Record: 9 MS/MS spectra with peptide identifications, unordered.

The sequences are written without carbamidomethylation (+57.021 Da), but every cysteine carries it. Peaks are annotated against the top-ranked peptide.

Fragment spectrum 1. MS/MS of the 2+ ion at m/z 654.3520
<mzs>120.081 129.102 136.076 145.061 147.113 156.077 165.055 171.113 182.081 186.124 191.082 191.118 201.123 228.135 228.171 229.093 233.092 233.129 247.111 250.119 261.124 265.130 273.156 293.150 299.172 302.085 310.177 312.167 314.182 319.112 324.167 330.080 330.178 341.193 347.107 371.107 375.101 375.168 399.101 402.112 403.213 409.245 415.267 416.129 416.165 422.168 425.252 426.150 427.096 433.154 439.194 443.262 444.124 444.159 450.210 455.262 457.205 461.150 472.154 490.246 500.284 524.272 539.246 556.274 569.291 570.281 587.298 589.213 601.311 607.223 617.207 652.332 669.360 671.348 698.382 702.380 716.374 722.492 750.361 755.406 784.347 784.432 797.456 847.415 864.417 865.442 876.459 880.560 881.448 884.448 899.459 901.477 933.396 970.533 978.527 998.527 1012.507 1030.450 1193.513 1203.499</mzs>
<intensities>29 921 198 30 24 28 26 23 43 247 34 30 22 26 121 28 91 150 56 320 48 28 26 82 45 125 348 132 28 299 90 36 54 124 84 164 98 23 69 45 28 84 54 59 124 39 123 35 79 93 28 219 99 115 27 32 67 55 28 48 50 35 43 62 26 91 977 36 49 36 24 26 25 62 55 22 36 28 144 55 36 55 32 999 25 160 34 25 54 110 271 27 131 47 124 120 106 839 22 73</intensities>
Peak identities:
- 136.076: Y immonium
- 145.061: b2
- 182.081: y1
- 228.135: internal-LGG
- 229.093: internal-GGN
- 273.156: internal-SGK
- 293.150: y2-NH3
- 310.177: y2
- 312.167: b4-H2O
- 330.178: b4
- 409.245: y3
- 415.267: a5
- 425.252: b5-H2O
- 443.262: b5
- 500.284: b6
- 524.272: y4
- 671.348: b8
- 784.432: b9
- 865.442: y8
- 881.448: b10-H2O
- 899.459: b10
- 970.533: a11
- 978.527: y9
- 998.527: b11
Ranked matches:
1) GSGKLGGNLDVKY 0.99
Error: +1.0 ppm | Matched intensity: 22% | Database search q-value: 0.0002 | Protein: Probable voltage-dependent anion-selective channel (vdac-1, Q21752)

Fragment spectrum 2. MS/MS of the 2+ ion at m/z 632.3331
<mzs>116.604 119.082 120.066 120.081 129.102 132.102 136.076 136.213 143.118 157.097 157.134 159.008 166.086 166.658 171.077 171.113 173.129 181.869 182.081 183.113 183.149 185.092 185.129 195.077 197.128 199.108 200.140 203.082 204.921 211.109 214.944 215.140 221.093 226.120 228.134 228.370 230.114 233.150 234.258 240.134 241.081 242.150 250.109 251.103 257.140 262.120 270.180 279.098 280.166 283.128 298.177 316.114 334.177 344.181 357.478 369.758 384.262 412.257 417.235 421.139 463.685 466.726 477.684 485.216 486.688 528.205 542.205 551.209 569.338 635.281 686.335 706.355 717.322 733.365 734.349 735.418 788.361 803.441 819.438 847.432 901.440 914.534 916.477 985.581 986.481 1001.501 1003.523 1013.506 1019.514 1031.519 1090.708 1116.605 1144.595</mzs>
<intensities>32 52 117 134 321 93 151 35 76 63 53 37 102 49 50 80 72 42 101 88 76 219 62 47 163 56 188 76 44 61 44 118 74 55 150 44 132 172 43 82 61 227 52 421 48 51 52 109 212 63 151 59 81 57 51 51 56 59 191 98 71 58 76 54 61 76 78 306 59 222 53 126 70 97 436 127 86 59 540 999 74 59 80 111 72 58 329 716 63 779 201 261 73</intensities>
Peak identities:
- 120.066: y1
- 136.076: Y immonium
- 215.140: y2-H2O
- 233.150: y2
- 251.103: a2
- 279.098: b2
- 280.166: internal-LPS-H2O
- 298.177: internal-LPS
- 417.235: y4
- 635.281: b5
- 706.355: a6
- 717.322: b6-NH3
- 734.349: b6
- 819.438: a7
- 847.432: b7
- 914.534: y8
- 1003.523: a9
- 1013.506: b9-H2O
- 1031.519: b9
- 1116.605: a10
- 1144.595: b10
Ranked matches:
1) DYAERVLPSIT 0.99
Error: +0.8 ppm | Matched intensity: 51% | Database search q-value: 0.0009 | Protein: Mitochondrial prohibitin complex protein 1 (phb-1, Q9BKU4)

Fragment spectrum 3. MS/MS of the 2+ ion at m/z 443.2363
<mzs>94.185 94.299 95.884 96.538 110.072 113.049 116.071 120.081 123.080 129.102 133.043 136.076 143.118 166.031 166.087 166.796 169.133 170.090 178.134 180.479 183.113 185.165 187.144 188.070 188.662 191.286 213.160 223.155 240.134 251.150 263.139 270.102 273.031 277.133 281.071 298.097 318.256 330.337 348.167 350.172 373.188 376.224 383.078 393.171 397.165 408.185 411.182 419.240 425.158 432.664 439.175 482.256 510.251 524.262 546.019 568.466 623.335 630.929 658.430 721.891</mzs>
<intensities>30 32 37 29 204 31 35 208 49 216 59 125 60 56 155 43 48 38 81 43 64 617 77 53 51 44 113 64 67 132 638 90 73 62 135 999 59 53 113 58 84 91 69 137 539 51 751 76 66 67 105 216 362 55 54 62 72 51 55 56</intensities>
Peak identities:
- 110.072: H immonium
- 120.081: F immonium
- 133.043: C(cam) immonium
- 166.087: y1
- 185.165: a2
- 213.160: b2
- 263.139: y2
- 373.188: b3
- 376.224: y3
- 397.165: internal-VCH
- 411.182: internal-CHL
- 482.256: a4
- 510.251: b4
- 623.335: b5
Ranked matches:
1) LVCHLPF 0.95
Error: +0.2 ppm | Matched intensity: 50% | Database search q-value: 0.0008 | Protein: Brix domain-containing protein ZK795.3 (ZK795.3, O62518)

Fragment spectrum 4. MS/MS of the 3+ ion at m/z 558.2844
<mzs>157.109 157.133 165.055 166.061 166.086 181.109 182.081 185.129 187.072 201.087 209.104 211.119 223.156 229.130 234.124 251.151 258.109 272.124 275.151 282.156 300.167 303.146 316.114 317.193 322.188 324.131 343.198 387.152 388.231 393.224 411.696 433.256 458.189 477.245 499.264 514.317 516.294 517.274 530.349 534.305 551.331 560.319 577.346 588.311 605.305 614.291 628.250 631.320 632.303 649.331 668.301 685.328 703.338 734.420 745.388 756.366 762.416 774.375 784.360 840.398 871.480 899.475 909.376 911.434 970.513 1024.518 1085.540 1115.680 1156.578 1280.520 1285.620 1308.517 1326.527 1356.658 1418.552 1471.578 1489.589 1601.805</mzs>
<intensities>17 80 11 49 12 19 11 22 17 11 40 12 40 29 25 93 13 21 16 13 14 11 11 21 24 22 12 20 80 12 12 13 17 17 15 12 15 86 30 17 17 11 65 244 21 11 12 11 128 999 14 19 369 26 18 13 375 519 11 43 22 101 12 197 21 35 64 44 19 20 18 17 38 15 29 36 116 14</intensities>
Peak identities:
- 181.109: internal-HA-CO
- 187.072: internal-AD
- 201.087: internal-AE
- 209.104: internal-HA
- 223.156: internal-IH-CO
- 229.130: y2-NH3
- 251.151: internal-IH
- 258.109: internal-ADA
- 272.124: internal-AEA
- 300.167: y3-NH3
- 303.146: b2-NH3
- 316.114: internal-DAE
- 317.193: y3
- 322.188: internal-IHA
- 324.131: internal-HAD
- 387.152: internal-ADAE
- 388.231: y4
- 433.256: b3
- 477.245: b8-NH3^2
- 499.264: y5-H2O
- 516.294: b4-H2O
- 517.274: y5
- 534.305: b4
- 588.311: y6
- 631.320: b5-H2O
- 632.303: b5-NH3
- 649.331: b5
- 685.328: y7-H2O
- 703.338: y7
- 734.420: a6
- 745.388: b6-NH3
- 756.366: y8-H2O
- 762.416: b6
- 774.375: y8
- 871.480: a7
- 899.475: b7
- 911.434: y9
- 970.513: b8
- 1024.518: y10
- 1085.540: b9
- 1156.578: b10
- 1285.620: b11
- 1356.658: b12
Ranked matches:
1) RYLTDIHADAEAARA 0.99
Error: -0.9 ppm | Matched intensity: 81% | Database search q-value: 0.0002 | Protein: Uncharacterized protein R144.12 (R144.12, Q629J5)

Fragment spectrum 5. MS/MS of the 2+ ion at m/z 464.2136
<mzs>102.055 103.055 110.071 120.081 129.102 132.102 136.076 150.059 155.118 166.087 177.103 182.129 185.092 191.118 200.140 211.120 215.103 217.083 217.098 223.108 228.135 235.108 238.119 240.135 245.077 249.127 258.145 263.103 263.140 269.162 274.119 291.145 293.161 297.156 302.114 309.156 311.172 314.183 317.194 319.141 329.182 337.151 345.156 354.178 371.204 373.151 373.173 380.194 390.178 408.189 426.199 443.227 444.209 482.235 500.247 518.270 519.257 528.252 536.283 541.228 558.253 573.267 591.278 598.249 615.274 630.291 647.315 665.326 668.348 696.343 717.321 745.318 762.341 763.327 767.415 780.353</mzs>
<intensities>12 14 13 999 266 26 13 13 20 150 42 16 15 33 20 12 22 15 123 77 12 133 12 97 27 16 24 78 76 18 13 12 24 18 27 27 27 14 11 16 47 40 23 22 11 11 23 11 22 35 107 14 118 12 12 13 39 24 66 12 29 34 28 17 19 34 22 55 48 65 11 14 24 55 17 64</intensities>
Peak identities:
- 102.055: E immonium
- 120.081: F immonium
- 166.087: y1
- 200.140: internal-KA
- 217.083: internal-DE-CO
- 223.108: y2
- 235.108: a2
- 240.135: internal-EK-H2O
- 245.077: internal-DE
- 258.145: internal-EK
- 263.103: b2
- 311.172: internal-EKA-H2O
- 314.183: internal-KAN
- 319.141: y3-H2O
- 329.182: internal-EKA
- 337.151: y3
- 371.204: internal-KANG
- 373.173: internal-DEK
- 390.178: y4-H2O
- 408.189: y4
- 443.227: internal-EKAN
- 444.209: internal-DEKA
- 519.257: y5-NH3
- 536.283: y5
- 573.267: b5-H2O
- 591.278: b5
- 647.315: y6-H2O
- 665.326: y6
- 745.318: b7-NH3
- 762.341: b7
- 763.327: y7-NH3
- 780.353: y7
Ranked matches:
1) FDEKANGF 0.99
Error: -0.8 ppm | Matched intensity: 63% | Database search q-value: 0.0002 | Protein: 32 kDa beta-galactoside-binding lectin lec-3 (lec-3, Q09581)

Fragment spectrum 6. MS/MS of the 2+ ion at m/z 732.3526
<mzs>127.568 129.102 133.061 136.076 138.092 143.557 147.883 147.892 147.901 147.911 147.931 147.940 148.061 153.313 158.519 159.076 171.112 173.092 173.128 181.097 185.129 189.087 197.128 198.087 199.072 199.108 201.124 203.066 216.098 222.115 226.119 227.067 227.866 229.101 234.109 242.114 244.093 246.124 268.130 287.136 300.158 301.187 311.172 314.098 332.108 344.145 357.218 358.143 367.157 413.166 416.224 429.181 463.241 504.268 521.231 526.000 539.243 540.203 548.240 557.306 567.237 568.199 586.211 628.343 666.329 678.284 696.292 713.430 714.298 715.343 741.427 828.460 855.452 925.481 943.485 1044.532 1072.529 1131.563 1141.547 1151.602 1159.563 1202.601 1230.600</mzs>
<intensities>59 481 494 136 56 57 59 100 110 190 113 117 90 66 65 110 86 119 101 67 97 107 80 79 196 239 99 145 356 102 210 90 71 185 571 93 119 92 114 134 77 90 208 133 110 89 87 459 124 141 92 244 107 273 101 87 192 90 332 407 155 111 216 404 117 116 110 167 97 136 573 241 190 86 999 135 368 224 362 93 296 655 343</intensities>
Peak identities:
- 133.061: y1
- 173.092: b2
- 216.098: y2-H2O
- 234.109: y2
- 287.136: y3-H2O
- 300.158: internal-IDA
- 314.098: internal-SDE-H2O
- 332.108: internal-SDE
- 463.241: b9-H2O^2
- 557.306: b5
- 628.343: b6
- 666.329: b13^2
- 713.430: a7
- 741.427: b7
- 828.460: b8
- 925.481: b9-H2O
- 943.485: b9
- 1044.532: a10
- 1072.529: b10
- 1131.563: a11
- 1141.547: b11-H2O
- 1159.563: b11
- 1202.601: a12
- 1230.600: b12
Ranked matches:
1) ATRIDALSDESATN 0.99
Error: +0.5 ppm | Matched intensity: 48% | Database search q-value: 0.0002 | Protein: Nop domain-containing protein (nol-58, O45012)

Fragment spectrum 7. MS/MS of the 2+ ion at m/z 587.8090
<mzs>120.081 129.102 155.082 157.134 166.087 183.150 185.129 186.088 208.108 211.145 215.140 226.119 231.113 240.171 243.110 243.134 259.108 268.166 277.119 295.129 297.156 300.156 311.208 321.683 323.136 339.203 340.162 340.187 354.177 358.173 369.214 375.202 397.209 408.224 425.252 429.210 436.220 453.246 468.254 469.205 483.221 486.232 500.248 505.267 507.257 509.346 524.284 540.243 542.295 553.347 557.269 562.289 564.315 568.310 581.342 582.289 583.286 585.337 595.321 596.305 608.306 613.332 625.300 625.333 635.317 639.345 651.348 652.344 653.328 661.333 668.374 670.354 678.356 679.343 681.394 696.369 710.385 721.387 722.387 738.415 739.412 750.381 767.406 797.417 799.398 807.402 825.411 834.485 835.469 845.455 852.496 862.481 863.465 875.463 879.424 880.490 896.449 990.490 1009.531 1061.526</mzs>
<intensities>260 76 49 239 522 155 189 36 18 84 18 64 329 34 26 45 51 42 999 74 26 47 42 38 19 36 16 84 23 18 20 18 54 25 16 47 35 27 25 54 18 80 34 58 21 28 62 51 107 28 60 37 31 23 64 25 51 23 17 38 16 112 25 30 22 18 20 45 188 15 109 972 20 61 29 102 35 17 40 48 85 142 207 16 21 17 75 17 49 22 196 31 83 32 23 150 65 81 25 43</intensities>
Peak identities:
- 120.081: F immonium
- 155.082: internal-GP
- 157.134: a2
- 166.087: y1
- 183.150: internal-PI-CO
- 185.129: b2
- 186.088: internal-NA
- 211.145: internal-PI
- 215.140: internal-IE-CO
- 226.119: internal-AGP
- 243.110: internal-NAG
- 243.134: internal-IE
- 268.166: internal-GPI
- 277.119: y2-H2O
- 295.129: y2
- 300.156: b3
- 339.203: internal-AGPI
- 340.162: internal-NAGP
- 340.187: internal-PIE
- 358.173: internal-DKN
- 375.202: b8-H2O^2
- 397.209: internal-GPIE
- 429.210: internal-ADKN
- 505.267: y4
- 524.284: b5-H2O
- 542.295: b5
- 562.289: y5
- 585.337: a6
- 595.321: b6-H2O
- 596.305: b6-NH3
- 613.332: b6
- 652.344: b7-H2O
- 653.328: b7-NH3
- 670.354: b7
- 739.412: a8
- 750.381: b8-NH3
- 767.406: b8
- 852.496: a9
- 862.481: b9-H2O
- 863.465: b9-NH3
- 875.463: y8
- 880.490: b9
- 990.490: y9
- 1009.531: b10
- 1061.526: y10
Ranked matches:
1) LADKNAGPIEF 0.99
Error: +0.4 ppm | Matched intensity: 72% | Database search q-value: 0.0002 | Protein: Carbonic anhydrase (bca-2, D3NQA9)

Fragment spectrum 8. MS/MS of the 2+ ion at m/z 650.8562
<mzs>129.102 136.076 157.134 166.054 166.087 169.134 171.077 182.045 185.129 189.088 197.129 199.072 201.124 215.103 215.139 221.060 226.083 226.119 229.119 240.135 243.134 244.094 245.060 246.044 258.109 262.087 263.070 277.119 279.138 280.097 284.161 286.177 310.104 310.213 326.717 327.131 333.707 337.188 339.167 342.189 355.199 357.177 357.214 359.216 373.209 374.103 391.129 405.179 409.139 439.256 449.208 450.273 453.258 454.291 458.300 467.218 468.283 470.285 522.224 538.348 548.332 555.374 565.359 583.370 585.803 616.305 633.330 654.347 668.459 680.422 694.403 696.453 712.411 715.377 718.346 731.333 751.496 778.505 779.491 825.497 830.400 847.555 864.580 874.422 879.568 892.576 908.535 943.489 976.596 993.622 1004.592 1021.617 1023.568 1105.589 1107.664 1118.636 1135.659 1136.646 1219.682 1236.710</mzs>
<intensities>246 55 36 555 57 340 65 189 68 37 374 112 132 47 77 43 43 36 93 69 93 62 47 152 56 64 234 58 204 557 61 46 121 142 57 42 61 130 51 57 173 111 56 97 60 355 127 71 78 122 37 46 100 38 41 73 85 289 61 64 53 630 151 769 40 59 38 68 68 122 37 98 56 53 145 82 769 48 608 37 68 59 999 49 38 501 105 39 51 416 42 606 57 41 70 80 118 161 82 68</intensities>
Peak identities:
- 166.054: y1
- 262.087: y2-H2O
- 263.070: y2-NH3
- 280.097: y2
- 310.213: internal-IPV
- 339.167: internal-IEN-H2O
- 342.189: b3
- 357.177: internal-IEN
- 391.129: y3-H2O
- 409.139: y3
- 439.256: internal-PVIE
- 453.258: b4-NH3
- 470.285: b4
- 522.224: y4
- 555.374: a5
- 565.359: b5-H2O
- 583.370: b5
- 654.347: y6-CH4SO
- 680.422: b6
- 718.346: y6
- 751.496: a7
- 779.491: b7
- 864.580: a8
- 892.576: b8
- 993.622: a9
- 1004.592: b9-NH3
- 1021.617: b9
- 1107.664: a10
- 1118.636: b10-NH3
- 1135.659: b10
Ranked matches:
1) RGQKIPVIENM(ox) 0.99
Error: +0.7 ppm | Matched intensity: 59% | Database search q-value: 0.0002 | Protein: Probable U2 small nuclear ribonucleoprotein A' (mog-2, Q9BLB6)

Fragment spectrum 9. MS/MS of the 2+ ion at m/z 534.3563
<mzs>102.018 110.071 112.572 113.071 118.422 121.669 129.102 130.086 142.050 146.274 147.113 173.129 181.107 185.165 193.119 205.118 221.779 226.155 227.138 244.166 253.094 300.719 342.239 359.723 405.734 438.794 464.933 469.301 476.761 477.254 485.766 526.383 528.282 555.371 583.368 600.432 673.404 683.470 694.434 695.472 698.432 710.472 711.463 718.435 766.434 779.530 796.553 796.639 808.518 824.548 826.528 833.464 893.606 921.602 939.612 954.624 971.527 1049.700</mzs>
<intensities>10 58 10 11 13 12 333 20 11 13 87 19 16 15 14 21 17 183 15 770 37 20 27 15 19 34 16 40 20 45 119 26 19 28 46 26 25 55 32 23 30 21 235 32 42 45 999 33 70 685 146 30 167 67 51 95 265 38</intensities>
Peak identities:
- 129.102: y1-H2O
- 130.086: y1-NH3
- 147.113: y1
- 226.155: y2-H2O
- 227.138: y2-NH3
- 244.166: y2
- 469.301: y8-NH3^2
- 526.383: b4
- 683.470: a6
- 694.434: b6-NH3
- 698.432: y6
- 711.463: b6
- 796.553: a7
- 824.548: b7
- 826.528: y7
- 893.606: a8
- 921.602: b8
- 954.624: y8
Ranked matches:
1) IKKRGQIPK 0.99
Error: +0.5 ppm | Matched intensity: 74% | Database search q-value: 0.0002 | Protein: Large ribosomal subunit protein eL34 (rpl-34, A3QMC5)

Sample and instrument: Sampled organism(s): Caenorhabditis elegans. Digest: chymotrypsin.